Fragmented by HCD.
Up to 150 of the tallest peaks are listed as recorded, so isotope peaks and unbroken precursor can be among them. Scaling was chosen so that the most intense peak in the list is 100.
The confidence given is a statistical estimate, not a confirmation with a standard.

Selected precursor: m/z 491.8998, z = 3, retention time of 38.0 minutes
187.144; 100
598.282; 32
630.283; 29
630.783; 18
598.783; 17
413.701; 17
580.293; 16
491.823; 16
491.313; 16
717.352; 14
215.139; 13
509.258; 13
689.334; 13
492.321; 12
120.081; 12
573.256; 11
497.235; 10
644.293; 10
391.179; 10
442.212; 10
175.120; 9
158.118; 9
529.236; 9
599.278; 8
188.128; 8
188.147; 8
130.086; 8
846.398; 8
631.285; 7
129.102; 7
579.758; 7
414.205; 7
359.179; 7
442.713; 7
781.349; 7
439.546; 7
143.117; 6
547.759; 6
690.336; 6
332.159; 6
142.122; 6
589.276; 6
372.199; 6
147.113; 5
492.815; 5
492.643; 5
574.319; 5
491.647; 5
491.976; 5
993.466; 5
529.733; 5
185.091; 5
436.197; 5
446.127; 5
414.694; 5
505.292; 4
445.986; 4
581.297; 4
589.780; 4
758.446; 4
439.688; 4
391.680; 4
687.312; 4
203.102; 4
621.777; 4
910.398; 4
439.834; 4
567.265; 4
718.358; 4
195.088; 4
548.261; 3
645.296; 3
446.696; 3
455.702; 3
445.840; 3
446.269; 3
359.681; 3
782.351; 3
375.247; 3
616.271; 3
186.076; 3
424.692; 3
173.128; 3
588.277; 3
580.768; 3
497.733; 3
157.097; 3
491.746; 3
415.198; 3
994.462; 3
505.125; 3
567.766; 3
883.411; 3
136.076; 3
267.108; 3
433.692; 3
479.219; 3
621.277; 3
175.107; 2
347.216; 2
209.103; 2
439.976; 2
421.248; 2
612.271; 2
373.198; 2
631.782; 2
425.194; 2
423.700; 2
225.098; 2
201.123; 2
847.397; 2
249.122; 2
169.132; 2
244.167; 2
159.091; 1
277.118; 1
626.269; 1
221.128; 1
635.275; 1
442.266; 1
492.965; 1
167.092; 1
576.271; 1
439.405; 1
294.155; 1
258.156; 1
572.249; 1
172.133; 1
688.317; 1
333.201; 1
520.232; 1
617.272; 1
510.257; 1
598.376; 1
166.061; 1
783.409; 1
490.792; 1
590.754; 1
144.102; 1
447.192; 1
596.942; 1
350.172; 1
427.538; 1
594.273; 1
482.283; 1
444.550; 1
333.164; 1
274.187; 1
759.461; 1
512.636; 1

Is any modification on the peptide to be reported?
Yes, modified as follows: oxidation on M11.

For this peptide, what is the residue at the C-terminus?
Arginine, i.e. R.

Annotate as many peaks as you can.
| m/z | ion |
|---|---|
| 175.120 | y1+ +R |
| 436.197 | y3+ +NM[Oxidation] |
| 573.256 | y4+ +H |
| 644.293 | y5+ +A |
| 781.349 | y6+ +H |
| 391.179 | y6++ |
| 910.398 | y7+ +E |
| 455.702 | y7++ |
| 529.236 | y8++ +F |
| 579.758 | y9++ +T |
| 630.283 | y10++ +T |
| 215.139 | b2+ +TI |
| 258.156 | y2-CH4SO+ |
| 372.199 | y3-CH4SO+ |
| 509.258 | y4-CH4SO+ |
| 580.293 | y5-CH4SO+ |
| 717.352 | y6-CH4SO+ |
| 359.179 | y6-CH4SO++ |
| 846.398 | y7-CH4SO+ |
| 423.700 | y7-CH4SO++ |
| 446.696 | y7-H2O++ |
| 447.192 | y7-NH3++ |
| 993.466 | y8-CH4SO+ |
| 497.235 | y8-CH4SO++ |
| 520.232 | y8-H2O++ |
| 547.759 | y9-CH4SO++ |
| 598.282 | y10-CH4SO++ |
| 621.277 | y10-H2O++ |
| 187.144 | a2+ |
| 175.107 | internal TT-CO |
| 185.091 | internal TT-H2O |
| 203.102 | internal TT |
| 209.103 | internal HA |
| 221.128 | internal TF-CO |
| 249.122 | internal TF |
| 267.108 | internal EH |
| 277.118 | internal FE |
| 332.159 | internal TTF-H2O |
| 350.172 | internal TTF |
| 120.081 | imm(F) |
| 188.147 | a2+ 13C |
| 333.164 | internal TTF-H2O 13C |
| 359.681 | y6-CH4SO++ 13C |
| 391.680 | y6++ 13C |
| 497.733 | y8-CH4SO++ 13C |
| 510.257 | y4-CH4SO+ 13C |
| 529.733 | y8++ 13C |
| 548.261 | y9-CH4SO++ 13C |
| 581.297 | y5-CH4SO+ 13C |
| 598.783 | y10-CH4SO++ 13C |
| 630.783 | y10++ 13C |
| 631.285 | y10++ 13C2 |
| 631.782 | y10++ 13C3 |
| 645.296 | y5+ 13C |
| 718.358 | y6-CH4SO+ 13C |
| 782.351 | y6+ 13C |
| 847.397 | y7-CH4SO+ 13C |
| 994.462 | y8-CH4SO+ 13C |

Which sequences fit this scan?
TITTFEHAHNM[Oxidation]R
Posterior probability: 0.99

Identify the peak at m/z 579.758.
m/z 579.758 is labelled y9++, which refers to the last 9 residues (TFEHAHNMR), charge 2+.